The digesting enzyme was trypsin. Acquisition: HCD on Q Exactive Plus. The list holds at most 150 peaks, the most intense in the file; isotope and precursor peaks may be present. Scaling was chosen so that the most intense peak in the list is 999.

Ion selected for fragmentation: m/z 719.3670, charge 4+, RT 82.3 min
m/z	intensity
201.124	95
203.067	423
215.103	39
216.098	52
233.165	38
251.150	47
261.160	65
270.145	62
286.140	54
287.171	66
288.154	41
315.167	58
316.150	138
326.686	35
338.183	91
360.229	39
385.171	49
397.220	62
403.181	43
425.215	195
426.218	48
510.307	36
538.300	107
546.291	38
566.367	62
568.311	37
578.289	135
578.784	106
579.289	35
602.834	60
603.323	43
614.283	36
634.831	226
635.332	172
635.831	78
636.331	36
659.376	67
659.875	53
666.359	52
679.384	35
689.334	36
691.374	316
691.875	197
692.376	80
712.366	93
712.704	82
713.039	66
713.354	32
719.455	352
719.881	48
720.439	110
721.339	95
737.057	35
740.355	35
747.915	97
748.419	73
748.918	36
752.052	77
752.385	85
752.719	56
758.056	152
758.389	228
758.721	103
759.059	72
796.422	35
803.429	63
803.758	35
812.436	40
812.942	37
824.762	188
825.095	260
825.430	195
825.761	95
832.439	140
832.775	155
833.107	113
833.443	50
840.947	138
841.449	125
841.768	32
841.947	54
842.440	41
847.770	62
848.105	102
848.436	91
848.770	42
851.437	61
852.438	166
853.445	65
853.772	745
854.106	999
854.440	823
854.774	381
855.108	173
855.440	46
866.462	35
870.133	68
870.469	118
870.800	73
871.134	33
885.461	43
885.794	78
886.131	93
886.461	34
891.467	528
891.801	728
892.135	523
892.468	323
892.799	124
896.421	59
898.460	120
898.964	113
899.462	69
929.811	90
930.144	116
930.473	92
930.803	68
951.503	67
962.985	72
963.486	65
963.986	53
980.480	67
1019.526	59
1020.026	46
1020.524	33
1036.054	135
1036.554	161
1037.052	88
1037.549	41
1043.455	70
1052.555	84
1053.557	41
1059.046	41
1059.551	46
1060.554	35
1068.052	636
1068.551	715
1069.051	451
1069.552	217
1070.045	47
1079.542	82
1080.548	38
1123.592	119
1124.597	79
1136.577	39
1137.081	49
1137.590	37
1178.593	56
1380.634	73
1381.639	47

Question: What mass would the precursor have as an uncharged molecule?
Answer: 2873.439 Da, which is the difference m/z − 1.00728 multiplied by 4.

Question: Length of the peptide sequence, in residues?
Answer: Residue count: 25.

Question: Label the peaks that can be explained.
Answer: int LS (201.124) | b2 (203.067) | int IH (251.150) | a3 (288.154) | b3 (316.150) | y5²⁺ (326.686) | int SIH (338.183) | b4-H2O (385.171) | b4 (403.181) | int SSIH (425.215) | int SSIH M+1 (426.218) | y9-CH4SO²⁺ (546.291) | y9²⁺ (578.289) | y10-CH4SO²⁺ (602.834) | y10²⁺ (634.831) | y10²⁺ M+1 (635.332) | y10²⁺ M+2 (635.831) | y10²⁺ M+3 (636.331) | y11-CH4SO²⁺ (659.376) | y11-CH4SO²⁺ M+1 (659.875) | y11²⁺ (691.374) | y11²⁺ M+1 (691.875) | y11²⁺ M+2 (692.376) | y18³⁺ (712.366) | y18³⁺ M+1 (712.704) | y18³⁺ M+2 (713.039) | b7 (740.355) | y12²⁺ (747.915) | y12²⁺ M+1 (748.419) | y12²⁺ M+2 (748.918) | y19³⁺ (758.056) | y19³⁺ M+1 (758.389) | y19³⁺ M+2 (758.721) | y19³⁺ M+3 (759.059) | y13-H2O²⁺ (803.429) | y13²⁺ (812.436) | y13²⁺ M+1 (812.942) | y21³⁺ (824.762) | y21³⁺ M+1 (825.095) | y21³⁺ M+2 (825.430) | y21³⁺ M+3 (825.761) | y14-NH3²⁺ (832.439) | y14²⁺ (840.947) | y14²⁺ M+1 (841.449) | y14²⁺ M+2 (841.947) | b16-H2O²⁺ (851.437) | y22³⁺ (853.772) | y22³⁺ M+1 (854.106) | y22³⁺ M+2 (854.440) | y22³⁺ M+3 (854.774) | y15-CH4SO²⁺ (866.462) | y23³⁺ (891.467) | y23³⁺ M+1 (891.801) | y23³⁺ M+2 (892.135) | y23³⁺ M+3 (892.468) | y15²⁺ (898.460) | y15²⁺ M+1 (898.964) | y15²⁺ M+2 (899.462) | y24³⁺ (929.811) | y24³⁺ M+1 (930.144) | y24³⁺ M+2 (930.473) | y24³⁺ M+3 (930.803) | y16²⁺ (962.985) | y16²⁺ M+1 (963.486) | y16²⁺ M+2 (963.986) | y17²⁺ (1019.526) | y17²⁺ M+1 (1020.026) | y17²⁺ M+2 (1020.524) | y18-CH4SO²⁺ (1036.054) | y18-CH4SO²⁺ M+1 (1036.554) | y18-CH4SO²⁺ M+2 (1037.052) | y18-CH4SO²⁺ M+3 (1037.549) | y18-H2O²⁺ (1059.046) | y18-H2O²⁺ M+1 (1059.551) | y18²⁺ (1068.052) | y18²⁺ M+1 (1068.551) | y18²⁺ M+2 (1069.051) | y18²⁺ M+3 (1069.552) | b10 (1079.542) | b10 M+1 (1080.548) | y19²⁺ (1136.577) | y19²⁺ M+1 (1137.081) | y19²⁺ M+2 (1137.590) | b13 (1380.634) | b13 M+1 (1381.639)

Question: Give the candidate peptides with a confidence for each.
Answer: SDLSSIHPLEN[+0.9840]GEILLNLM[+15.9949]EHRPSR (prob. 98%)

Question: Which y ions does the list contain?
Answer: y5, y9, y10, y11, y12, y13, y14, y15, y16, y17, y18, y19, y21, y22, y23 and y24.

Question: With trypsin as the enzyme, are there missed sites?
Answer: None were missed.

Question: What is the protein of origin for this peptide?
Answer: Uncharacterized protein (WBGene00104946, A0A8R1YFW3, Pristionchus pacificus), residues 216 to 240.